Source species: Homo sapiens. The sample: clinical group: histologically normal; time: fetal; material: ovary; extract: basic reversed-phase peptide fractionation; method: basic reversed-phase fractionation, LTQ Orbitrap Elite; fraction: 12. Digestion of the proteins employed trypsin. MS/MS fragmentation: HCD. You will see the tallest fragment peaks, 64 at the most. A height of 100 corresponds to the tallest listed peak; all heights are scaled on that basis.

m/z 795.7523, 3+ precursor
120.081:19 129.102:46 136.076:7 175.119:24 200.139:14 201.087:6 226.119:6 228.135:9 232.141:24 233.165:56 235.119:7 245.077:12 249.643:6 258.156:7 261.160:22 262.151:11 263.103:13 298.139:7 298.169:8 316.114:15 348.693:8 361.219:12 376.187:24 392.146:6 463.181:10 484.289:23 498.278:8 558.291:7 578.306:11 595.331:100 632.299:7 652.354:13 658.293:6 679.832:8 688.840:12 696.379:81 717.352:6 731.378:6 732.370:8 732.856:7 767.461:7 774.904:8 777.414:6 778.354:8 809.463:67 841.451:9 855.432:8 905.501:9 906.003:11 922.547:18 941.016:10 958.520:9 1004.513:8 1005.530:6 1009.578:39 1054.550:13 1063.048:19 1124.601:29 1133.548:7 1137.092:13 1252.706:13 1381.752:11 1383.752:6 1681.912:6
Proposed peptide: IFDEAKTAQEKDSLITPHVSR
Match probability: 99%
PTMs: none | Error: +0.6 ppm | Intensity explained: 73% | Precursor neutral mass: 2384.235 Da
Ion assignments: [(120.081, "imm F"), (175.119, "y1"), (200.139, "internal-AK"), (201.087, "internal-EA"), (233.165, "a2"), (235.119, "internal-PH"), (245.077, "internal-DE"), (249.643, "y4++"), (261.160, "b2"), (262.151, "y2"), (263.103, "internal-FD"), (298.169, "y5++"), (316.114, "internal-DEA"), (348.693, "y6++"), (361.219, "y3"), (376.187, "b3"), (392.146, "internal-FDE"), (463.181, "internal-FDEA"), (498.278, "y4"), (578.306, "y5-NH3"), (595.331, "y5"), (679.832, "b12-H2O++"), (688.840, "b12++"), (696.379, "y6"), (809.463, "y7"), (841.451, "y15++"), (905.501, "y16++"), (906.003, "y16++ 13C"), (922.547, "y8"), (941.016, "y17++"), (1004.513, "b9"), (1005.530, "y18++"), (1009.578, "y9"), (1063.048, "y19++"), (1124.601, "y10"), (1133.548, "b10"), (1252.706, "y11"), (1381.752, "y12")]